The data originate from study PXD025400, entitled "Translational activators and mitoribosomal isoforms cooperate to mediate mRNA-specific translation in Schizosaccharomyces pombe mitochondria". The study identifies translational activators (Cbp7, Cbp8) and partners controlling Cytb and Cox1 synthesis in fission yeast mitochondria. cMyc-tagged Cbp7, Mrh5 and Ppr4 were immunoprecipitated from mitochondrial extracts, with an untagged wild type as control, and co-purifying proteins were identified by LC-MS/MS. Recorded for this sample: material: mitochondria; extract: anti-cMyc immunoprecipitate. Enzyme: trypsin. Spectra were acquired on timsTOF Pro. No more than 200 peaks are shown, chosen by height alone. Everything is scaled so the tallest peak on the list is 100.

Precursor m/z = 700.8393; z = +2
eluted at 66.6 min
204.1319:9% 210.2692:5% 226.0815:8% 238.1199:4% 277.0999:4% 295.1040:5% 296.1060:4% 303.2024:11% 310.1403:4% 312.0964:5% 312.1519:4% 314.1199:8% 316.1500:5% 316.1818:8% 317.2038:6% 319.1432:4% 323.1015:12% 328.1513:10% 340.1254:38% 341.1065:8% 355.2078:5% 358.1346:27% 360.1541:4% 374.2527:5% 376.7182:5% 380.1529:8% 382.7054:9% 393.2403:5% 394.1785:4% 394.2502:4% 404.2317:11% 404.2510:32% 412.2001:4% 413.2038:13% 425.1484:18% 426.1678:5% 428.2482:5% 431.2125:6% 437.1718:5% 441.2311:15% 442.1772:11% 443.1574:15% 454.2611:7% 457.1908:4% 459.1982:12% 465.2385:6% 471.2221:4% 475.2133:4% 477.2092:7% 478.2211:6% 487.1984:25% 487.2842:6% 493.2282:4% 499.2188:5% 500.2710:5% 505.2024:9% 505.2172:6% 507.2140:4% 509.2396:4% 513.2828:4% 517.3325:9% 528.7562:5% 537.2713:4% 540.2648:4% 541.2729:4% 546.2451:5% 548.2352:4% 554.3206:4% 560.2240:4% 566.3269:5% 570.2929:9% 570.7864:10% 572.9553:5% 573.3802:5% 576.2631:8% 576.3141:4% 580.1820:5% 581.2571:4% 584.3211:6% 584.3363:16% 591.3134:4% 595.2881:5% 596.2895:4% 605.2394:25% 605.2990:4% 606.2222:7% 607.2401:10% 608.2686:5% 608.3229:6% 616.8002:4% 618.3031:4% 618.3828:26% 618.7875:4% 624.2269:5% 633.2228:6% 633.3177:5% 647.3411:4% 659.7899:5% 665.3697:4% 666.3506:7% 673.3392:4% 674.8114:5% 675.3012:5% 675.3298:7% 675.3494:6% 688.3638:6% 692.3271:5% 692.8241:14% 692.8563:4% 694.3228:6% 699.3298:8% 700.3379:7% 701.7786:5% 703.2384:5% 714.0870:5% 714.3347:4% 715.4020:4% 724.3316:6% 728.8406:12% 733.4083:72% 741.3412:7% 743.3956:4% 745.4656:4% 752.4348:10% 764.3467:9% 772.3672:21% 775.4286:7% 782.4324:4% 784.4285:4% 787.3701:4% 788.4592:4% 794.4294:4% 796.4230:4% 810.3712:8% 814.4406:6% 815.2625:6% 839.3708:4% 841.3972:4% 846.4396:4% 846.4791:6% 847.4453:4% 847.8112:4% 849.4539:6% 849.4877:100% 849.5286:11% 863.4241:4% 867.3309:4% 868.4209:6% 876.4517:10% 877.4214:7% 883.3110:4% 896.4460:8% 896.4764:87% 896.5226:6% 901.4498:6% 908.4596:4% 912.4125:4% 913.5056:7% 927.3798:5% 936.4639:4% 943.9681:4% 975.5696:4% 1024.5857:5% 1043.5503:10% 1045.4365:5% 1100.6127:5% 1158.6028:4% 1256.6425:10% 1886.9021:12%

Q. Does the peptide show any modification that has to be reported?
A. No.

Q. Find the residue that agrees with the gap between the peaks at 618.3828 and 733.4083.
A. Here the gap is 115.0255, a match for aspartate (D) with its residue mass of 115.0269.

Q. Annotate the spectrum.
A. 204.13 is y2; 303.20 is y3; 404.25 is y4; 517.33 is y5; 618.38 is y6; 733.41 is y7; 896.48 is y8; 1043.55 is y9; 358.13 is b3; 505.20 is b4; 715.40 is y7-H2O; 570.29 is y10-H2O^2; 570.79 is y10-NH3^2; 226.08 is b2-H2O; 340.13 is b3-H2O; 341.11 is b3-NH3; 487.20 is b4-H2O; 477.21 is a4; 692.33 is precursor-NH3^2; 426.17 is internal-FYD; 431.21 is internal-DTLT; 493.23 is internal-YDTL

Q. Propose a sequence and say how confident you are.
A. ENNFYDTLTVGK (prob. 99%)

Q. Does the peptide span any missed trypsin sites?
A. No missed cleavages.